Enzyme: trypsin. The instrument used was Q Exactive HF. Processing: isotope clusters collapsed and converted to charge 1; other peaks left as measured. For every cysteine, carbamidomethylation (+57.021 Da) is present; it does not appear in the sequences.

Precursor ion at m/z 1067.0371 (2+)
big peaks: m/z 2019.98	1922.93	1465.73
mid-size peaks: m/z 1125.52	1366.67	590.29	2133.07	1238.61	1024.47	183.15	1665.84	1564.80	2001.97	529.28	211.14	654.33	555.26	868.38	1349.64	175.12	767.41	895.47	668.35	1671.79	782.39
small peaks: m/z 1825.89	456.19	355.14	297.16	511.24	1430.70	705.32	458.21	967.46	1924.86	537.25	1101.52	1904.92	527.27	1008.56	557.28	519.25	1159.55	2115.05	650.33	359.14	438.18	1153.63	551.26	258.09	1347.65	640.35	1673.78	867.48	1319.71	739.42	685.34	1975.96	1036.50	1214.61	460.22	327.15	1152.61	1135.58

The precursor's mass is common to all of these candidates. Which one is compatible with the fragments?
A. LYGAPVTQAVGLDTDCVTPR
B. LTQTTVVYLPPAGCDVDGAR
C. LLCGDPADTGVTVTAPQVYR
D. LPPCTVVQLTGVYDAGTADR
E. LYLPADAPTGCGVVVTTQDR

Candidate D. The b and y ion matches total 2 for A, 2 for B, 2 for C, 19 for D and 4 for E.

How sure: 99%
What each peak is: 258.09 (internal PC), 355.14 (internal PPC), 359.14 (internal PCT), 456.19 (internal PPCT), 458.21 (internal PCTV), 519.25 (y5), 551.26 (b5-H2O), 555.26 (internal PPCTV), 557.28 (internal PCTVV), 590.29 (y6), 640.35 (a6), 650.33 (b6-H2O), 654.33 (internal PPCTVV), 668.35 (b6), 685.34 (internal PCTVVQ), 705.32 (y7), 739.42 (a7), 767.41 (b7), 867.48 (a8), 868.38 (y8), 895.47 (b8), 967.46 (y9), 1008.56 (b9), 1024.47 (y10), 1125.52 (y11), 1238.61 (y12), 1349.64 (y13-NH3), 1366.67 (y13), 1465.73 (y14), 1564.80 (y15), 1665.84 (y16), 1825.89 (y17), 1904.92 (y18-H2O), 1922.93 (y18), 2001.97 (y19-H2O), 2019.98 (y19), 2133.07 (p)